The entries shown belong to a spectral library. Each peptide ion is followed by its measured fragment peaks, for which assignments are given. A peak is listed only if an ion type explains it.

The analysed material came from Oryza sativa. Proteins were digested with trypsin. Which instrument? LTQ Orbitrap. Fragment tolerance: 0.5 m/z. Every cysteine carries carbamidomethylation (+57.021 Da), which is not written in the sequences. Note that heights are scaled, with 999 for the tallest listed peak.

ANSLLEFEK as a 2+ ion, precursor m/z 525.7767
186.11 43 b2
369.10 52 b4-NH3
423.13 46 y3
499.32 25 b5
516.65 999 parent-H2O++
552.26 101 y4
665.22 198 y5
778.36 57 y6
865.45 162 y7
887.32 21 b8-NH3
Confidence: confident, 99%

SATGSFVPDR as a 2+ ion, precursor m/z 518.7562
386.23 27 b5-H2O
387.36 229 y3
404.05 29 b5
439.61 99 y8++
486.22 108 y4
509.66 999 parent-H2O++
533.23 37 b6-H2O
551.07 48 b6
632.12 148 b7-H2O
633.42 86 y5
650.08 115 b7
720.46 50 y6
777.41 55 y7
878.50 46 y8
Confidence: confident, 99%

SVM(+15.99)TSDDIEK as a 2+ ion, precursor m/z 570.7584
187.01 49 b2
334.24 46 b3
435.12 53 b4
468.70 435 y8-H2O++
477.69 999 y8++
522.01 51 b5
561.67 473 parent-H2O++
706.25 151 y6
807.32 502 y7
808.41 49 y7 M+1
936.21 93 y8-H2O
954.24 539 y8
Confidence: confident, 99%

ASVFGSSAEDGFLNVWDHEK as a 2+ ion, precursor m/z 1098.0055
714.19 386 y5
715.14 74 y5 M+1
818.26 65 b9-H2O
867.31 104 y15++
895.66 159 y16++
927.23 374 y7
928.31 117 y7 M+1
933.29 97 b10-H2O
951.21 280 b10
952.09 133 b10 M+1
960.46 142 b18++ or y17-H2O++
969.31 352 y17++
1018.93 68 y18++
1040.33 268 y8
1041.49 106 y8 M+1
1155.27 55 b12
1187.40 85 y9
1226.36 71 y10-H2O
1244.44 999 y10
1245.38 456 y10 M+1
1342.40 58 y11-NH3
1359.44 266 y11
1360.40 132 y11 M+1
1470.56 68 y12-H2O
1481.57 142 b15
1488.40 210 y12
1489.39 98 y12 M+1
1541.45 57 y13-H2O
1559.42 160 y13
1560.54 95 y13 M+1
1646.61 82 y14
1647.57 67 y14 M+1
1649.51 53 b16-H2O
1790.60 61 y16
Confidence: confident, 99%

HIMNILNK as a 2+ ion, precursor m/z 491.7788
223.17 309 a2
251.18 413 b2
261.14 112 y2
364.25 88 b3-H2O
374.23 41 y3
375.24 12 y3 M+1
601.41 66 y5
602.57 12 y5 M+1
609.30 182 b5
610.45 35 b5 M+1
694.41 21 a6
705.50 42 b6-NH3
706.59 18 b6-NH3 M+1
722.33 242 b6
723.47 56 b6 M+1
732.41 999 y6
733.44 174 y6 M+1
819.53 22 b7-NH3
836.43 101 b7
845.37 271 y7
846.40 52 y7 M+1
Confidence: confident, 99%

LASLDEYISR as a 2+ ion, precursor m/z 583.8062
184.94 95 b2
262.20 143 y2
367.17 130 b4-H2O
375.28 69 y3
382.76 239 y6-H2O++
385.29 67 b4
482.28 20 b5-H2O
482.92 113 y8-H2O++
491.79 98 y8++
500.17 44 b5
574.82 999 parent-H2O++
629.35 23 b6
667.51 91 y5
668.40 43 y5 M+1
774.39 71 b7-H2O
782.43 540 y6
895.42 112 y7
896.25 33 y7 M+1
982.39 647 y8
983.25 137 y8 M+1
992.40 23 b9
Confidence: confident, 99%